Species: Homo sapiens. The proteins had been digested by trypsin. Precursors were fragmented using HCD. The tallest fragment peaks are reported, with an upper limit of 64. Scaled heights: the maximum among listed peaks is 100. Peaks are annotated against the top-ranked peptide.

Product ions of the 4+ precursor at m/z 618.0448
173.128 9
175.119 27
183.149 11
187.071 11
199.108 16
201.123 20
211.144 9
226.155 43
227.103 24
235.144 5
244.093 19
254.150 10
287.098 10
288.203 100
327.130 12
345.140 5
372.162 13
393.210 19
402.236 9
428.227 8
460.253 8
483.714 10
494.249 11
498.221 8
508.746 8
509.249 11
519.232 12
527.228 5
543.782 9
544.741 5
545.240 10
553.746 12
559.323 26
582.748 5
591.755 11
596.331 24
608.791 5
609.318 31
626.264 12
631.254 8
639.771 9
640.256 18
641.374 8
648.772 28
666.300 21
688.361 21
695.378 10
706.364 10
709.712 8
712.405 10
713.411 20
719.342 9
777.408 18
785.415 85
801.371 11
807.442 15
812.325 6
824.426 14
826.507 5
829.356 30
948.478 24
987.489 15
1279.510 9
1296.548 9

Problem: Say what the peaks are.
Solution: 175.119 = y1, 288.203 = y2, 460.253 = y4, 559.323 = y5, 688.361 = y6, 785.415 = y7, 393.210 = y7++, 948.478 = y8, 372.162 = b3, 519.232 = b4, 666.300 = b5, 829.356 = b6, 483.714 = b7++, 527.228 = b8++, 591.755 = b9++, 1296.548 = b10, 648.772 = b10++, 582.748 = b9-H2O++, 1279.510 = b10-NH3, 639.771 = b10-H2O++, 640.256 = b10-NH3++, 801.371 = a6, 199.108 = internal PE-CO, 226.155 = internal PK, 227.103 = internal PE, 244.093 = internal EN, 498.221 = internal PEVGD

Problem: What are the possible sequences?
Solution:
1) [+43.0058]-RGDFFYHSENPKYPEVGDLR [firm]

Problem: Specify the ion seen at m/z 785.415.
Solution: Identity of m/z 785.415: y7 - the last 7 residues (PEVGDLR), charge 1+.